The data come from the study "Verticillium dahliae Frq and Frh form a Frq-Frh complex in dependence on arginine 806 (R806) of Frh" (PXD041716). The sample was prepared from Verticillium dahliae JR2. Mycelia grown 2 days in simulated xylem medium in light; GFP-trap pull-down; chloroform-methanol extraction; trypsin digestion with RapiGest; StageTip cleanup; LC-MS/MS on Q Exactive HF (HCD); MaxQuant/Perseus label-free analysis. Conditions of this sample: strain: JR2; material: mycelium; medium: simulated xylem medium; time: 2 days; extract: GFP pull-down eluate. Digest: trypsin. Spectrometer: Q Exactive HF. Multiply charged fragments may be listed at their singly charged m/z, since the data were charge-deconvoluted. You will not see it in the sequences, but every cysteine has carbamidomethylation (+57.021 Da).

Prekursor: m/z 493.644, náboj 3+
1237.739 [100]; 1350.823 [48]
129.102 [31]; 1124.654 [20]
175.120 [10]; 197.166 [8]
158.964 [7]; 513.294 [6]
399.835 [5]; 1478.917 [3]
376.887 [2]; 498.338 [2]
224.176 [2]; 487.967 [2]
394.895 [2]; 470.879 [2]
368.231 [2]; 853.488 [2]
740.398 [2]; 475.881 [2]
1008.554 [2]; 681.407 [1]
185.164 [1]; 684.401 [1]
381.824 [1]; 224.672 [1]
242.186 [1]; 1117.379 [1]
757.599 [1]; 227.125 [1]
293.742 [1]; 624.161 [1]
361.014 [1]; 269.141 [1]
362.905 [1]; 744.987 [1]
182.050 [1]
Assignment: KILVANRGEIPIR (prob. 0.99)
Explained intensity: 71%
Bond coverage: 7 of 12
Precursor neutral mass: 1477.910 Da
Order not fixed by the main ion series: A5-R7, G8-E9, I10-I12
Ions assigned:
1237.739 → y11+
1350.823 → y12+
1124.654 → y10+
175.120 → y1+
513.294 → y9++
1478.917 → precursor+
498.338 → y4+
224.176 → b2-H2O+
487.967 → precursor-NH3+++
368.231 → y3-NH3+
1008.554 → y9-NH3+
684.401 → y6+
242.186 → b2+